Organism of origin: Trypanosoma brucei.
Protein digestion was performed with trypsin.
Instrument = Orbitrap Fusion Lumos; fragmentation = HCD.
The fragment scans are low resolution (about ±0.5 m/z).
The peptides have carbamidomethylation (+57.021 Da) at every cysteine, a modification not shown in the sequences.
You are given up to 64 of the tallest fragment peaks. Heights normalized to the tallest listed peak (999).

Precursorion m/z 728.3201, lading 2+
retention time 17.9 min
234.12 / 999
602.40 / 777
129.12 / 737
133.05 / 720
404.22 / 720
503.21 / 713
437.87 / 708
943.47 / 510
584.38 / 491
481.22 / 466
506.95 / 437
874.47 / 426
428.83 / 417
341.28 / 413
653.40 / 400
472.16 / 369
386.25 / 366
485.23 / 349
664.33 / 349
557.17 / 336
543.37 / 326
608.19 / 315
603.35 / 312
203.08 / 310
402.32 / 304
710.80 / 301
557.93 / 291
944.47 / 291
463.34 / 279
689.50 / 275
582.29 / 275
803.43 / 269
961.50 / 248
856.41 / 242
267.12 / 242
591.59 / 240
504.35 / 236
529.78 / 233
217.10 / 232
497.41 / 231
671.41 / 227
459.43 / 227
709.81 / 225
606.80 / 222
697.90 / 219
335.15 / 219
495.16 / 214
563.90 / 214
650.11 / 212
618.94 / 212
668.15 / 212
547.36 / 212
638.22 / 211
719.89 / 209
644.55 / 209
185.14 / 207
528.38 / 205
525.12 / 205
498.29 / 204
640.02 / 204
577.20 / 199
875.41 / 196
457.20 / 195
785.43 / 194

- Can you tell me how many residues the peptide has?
  It has 13 residues.

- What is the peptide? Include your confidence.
  EHHVVSNASCTTN (99%)

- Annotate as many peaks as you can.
  234.12 y2; 602.40 b5; 133.05 y1; 404.22 b3; 503.21 b4; 437.87 b8++; 943.47 b9-H2O; 584.38 b5-H2O; 481.22 b9++; 874.47 b8; 653.40 y6; 386.25 b3-H2O; 485.23 b4-H2O; 603.35 b5 M+1; 402.32 b7++; 689.50 b6; 582.29 y5; 803.43 b7; 961.50 b9; 856.41 b8-H2O; 267.12 b2; 504.35 b4 M+1; 217.10 y2-NH3; 671.41 b6-H2O; 335.15 y3; 495.16 y4; 875.41 b8 M+1; 785.43 b7-H2O

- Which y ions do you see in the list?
  y1, y2, y3, y4, y5 and y6.

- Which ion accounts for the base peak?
  The signal at m/z 234.12 is annotated y2: the last 2 residues (TN), charge 1+.